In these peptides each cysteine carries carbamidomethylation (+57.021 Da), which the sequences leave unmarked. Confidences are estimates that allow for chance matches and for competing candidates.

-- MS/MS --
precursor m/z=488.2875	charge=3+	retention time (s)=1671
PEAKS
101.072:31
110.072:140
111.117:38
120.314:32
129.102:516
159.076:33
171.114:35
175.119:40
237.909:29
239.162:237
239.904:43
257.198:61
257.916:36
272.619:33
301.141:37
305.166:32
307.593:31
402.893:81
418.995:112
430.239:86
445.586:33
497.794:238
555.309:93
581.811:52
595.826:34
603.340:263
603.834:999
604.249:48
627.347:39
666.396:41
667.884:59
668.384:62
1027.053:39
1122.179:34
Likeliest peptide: KKPN[Deamidated]ATRPVTPPR
Probability correct: 99%
Alternatives: none in contention
Precursor error: -0.6 ppm
Bonds covered: 6 of 12
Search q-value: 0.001
Species: Mus musculus
Order not fixed by the main ion series: A5-R7, P8-P12
Peak annotations: y11(2+) (603.834); b2(2+) (129.102); y9(2+) (497.794); y10(2+) (555.309); y11(3+) (402.893); y12(2+) M+1 (668.384); b2 (257.198); y12(2+) (667.884); y6 (666.396); y1 (175.119)

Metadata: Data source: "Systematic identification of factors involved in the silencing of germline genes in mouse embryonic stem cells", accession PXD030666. Biological source: Mus musculus. Sample details: material: embryonic stem cells; genotype: Usp7 knockout; treatment: anti-USP7 immunoprecipitation; extract: USP7 immunoprecipitate. Proteolysis: trypsin. The spectra were recorded on Q Exactive Plus.